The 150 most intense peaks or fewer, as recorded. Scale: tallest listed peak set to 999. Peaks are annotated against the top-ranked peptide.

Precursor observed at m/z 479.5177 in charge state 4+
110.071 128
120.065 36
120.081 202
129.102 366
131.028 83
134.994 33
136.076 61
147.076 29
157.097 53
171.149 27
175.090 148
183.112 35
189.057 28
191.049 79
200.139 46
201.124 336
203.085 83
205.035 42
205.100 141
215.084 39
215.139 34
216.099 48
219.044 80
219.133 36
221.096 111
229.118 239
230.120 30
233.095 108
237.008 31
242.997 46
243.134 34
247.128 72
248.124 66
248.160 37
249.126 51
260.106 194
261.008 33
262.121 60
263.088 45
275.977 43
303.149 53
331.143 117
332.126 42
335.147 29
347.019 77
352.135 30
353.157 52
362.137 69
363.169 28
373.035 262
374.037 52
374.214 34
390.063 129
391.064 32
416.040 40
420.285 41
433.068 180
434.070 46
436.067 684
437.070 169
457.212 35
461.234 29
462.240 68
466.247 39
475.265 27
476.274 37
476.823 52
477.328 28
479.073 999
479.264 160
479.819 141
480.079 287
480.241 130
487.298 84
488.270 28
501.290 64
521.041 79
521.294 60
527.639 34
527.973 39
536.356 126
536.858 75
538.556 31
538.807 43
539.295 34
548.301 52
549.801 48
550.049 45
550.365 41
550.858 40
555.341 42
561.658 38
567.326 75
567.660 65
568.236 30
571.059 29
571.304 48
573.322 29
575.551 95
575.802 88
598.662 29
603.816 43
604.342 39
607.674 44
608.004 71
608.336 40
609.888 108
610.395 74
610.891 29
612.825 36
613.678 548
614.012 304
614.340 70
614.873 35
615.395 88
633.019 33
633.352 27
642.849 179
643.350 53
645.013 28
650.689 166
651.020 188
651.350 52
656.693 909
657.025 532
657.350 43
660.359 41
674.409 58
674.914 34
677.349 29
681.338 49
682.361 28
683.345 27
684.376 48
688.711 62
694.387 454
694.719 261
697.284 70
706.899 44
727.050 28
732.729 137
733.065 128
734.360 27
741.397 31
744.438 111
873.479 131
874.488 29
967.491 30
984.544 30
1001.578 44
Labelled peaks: 120.065: y1 +T | 248.160: y2 +K | 536.356: y9^2+ | 609.888: y10^2+ +F | 674.409: y11^2+ +E | 567.326: y14^3+ +HSQ | 216.099: b2 +SQ | 353.157: b3 +H | 697.284: b6 +SQE | 335.147: b3-H2O | 475.265: prec-NH3^4+ | 110.071: imm(H) | 120.081: imm(F) | 536.858: y9^2+ M+1 | 567.660: y14^3+ M+1 | 610.395: y10^2+ M+1 | 610.891: y10^2+ M+2 | 674.914: y11^2+ M+1
Shortlist:
1. SQHSQEFINRLKKAKT (confidence 90%)
Calculated monoisotopic mass: 1914.0435 Da; Precursor mass error: -1.0 ppm; Backbone bonds with an ion: 7 of 15; Taxon: Homo sapiens; Residues the ladder does not order: S1-Q2, S4-Q5, I8-A14

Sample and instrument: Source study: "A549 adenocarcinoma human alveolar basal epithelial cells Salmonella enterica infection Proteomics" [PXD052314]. Organisms in this study: Escherichia coli and Homo sapiens. Conditions of this sample: strain: A549; material: cells. No protease was added before measurement. Setup: Orbitrap Exploris 480, HCD.